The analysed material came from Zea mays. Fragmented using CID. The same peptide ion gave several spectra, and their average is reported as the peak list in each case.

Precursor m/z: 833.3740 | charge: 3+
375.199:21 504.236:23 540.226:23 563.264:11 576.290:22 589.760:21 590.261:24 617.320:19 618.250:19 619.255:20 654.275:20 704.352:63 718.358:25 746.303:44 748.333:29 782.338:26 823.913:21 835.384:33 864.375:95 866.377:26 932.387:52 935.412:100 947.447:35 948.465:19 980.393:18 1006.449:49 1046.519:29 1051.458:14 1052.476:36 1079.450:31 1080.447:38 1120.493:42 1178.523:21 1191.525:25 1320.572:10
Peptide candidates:
#1 VAC(cam)TGEGAWFVEANAAC(cam)SLEEAR, secure, 99%
Mods: carbamidomethylation on C3 and carbamidomethylation on C17
Calculated monoisotopic mass: 2497.1002 Da
Explained intensity: 62%
Bonds covered: 14 of 22
Matched peaks:
m/z 375.199: y3
m/z 504.236: y4
m/z 617.320: y5
m/z 704.352: y6
m/z 864.375: y7
m/z 935.412: y8
m/z 1006.449: y9
m/z 1120.493: y10
m/z 1191.525: y11
m/z 1320.572: y12
m/z 618.250: b6
m/z 746.303: b8
m/z 932.387: b9
m/z 1079.450: b10
m/z 1178.523: b11
m/z 590.261: a6
m/z 1051.458: a10
m/z 1080.447: b10 iso1